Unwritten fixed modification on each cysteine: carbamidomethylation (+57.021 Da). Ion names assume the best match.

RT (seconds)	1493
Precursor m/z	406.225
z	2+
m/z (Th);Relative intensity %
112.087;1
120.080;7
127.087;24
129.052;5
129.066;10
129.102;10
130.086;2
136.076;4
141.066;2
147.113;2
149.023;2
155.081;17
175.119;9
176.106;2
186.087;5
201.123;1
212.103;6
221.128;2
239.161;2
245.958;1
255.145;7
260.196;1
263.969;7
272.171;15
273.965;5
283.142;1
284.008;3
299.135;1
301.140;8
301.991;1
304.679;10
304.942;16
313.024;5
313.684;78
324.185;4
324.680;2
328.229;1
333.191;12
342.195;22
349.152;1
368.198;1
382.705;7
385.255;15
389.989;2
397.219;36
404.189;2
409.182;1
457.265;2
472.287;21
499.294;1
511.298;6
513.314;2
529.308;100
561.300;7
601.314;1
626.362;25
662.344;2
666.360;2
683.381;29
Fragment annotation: 175.119 (y_1 +R); 272.171 (y_2 +P); 385.255 (y_3 +L); 472.287 (y_4 +S); 529.308 (y_5 +G); 626.362 (y_6 +P); 313.684 (y_6 2+); 683.381 (y_7 +G); 342.195 (y_7 2+); 129.066 (b_2 +GA); 186.087 (b_3 +G); 283.142 (b_4 +P); 255.145 (y_2-NH3); 511.298 (y_5-H2O); 304.679 (y_6-H2O 2+); 666.360 (y_7-NH3); 333.191 (y_7-H2O 2+); 409.182 (b_6-H2O); 397.219 (prec-H2O 2+); 127.087 (GP-CO internal); 155.081 (GP internal); 201.123 (SL internal); 212.103 (GPG internal); 299.135 (GPGS internal); 112.087 (imm. R-NH3)
What it could be:
1. GAGPGSLPR (firm, 99%)
Share of listed intensity explained: 79%
Bonds covered: 7 of 8

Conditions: Sample species: Homo sapiens. Fragmentation by HCD.